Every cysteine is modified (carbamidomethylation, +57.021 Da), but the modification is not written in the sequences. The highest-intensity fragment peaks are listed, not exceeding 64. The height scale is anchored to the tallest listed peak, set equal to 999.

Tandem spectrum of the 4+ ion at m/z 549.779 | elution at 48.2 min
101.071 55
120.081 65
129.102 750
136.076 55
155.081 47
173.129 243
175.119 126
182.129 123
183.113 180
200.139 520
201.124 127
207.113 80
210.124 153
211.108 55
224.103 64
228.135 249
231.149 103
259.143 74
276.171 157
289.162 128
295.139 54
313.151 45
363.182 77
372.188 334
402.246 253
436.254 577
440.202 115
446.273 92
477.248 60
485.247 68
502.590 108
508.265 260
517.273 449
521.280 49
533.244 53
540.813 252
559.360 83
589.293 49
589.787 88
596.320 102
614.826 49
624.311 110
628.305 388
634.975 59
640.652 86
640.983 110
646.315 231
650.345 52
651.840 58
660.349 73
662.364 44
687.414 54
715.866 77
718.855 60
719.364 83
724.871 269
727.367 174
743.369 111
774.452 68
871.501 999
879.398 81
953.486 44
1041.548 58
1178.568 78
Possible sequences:
1) KFPGIKHEYQAN[-17.0265]GPEDLNR, probability 0.70
2) anything else, probability 0.30
Peak identities: imm. Q at 101.071 | imm. F at 120.081 | imm. Y at 136.076 | y1 at 175.119 | b4-NH3++ at 207.113 | y4++ at 259.143 | b2 at 276.171 | y2 at 289.162 | y6-H2O++ at 363.182 | y6++ at 372.188 | y3 at 402.246 | y8-H2O++ at 440.202 | b13+++ at 485.247 | y4 at 517.273 | b10++ at 614.826 | y5-H2O at 628.305 | y17+++ at 640.983 | y5 at 646.315 | b11++ at 650.345 | internal PGIKHE at 662.364 | b13-NH3++ at 718.855 | b13-NH3++ iso1 at 719.364 | b13++ at 727.367 | y6 at 743.369 | y8-H2O at 879.398

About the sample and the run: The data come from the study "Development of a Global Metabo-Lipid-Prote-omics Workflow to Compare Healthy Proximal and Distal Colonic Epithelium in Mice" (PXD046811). The origin of the sample is Mus musculus. Recorded for this sample: genotype: wild type; health: healthy. Proteins were cut into peptides with trypsin. Spectra were recorded on Q Exactive HF-X using HCD fragmentation.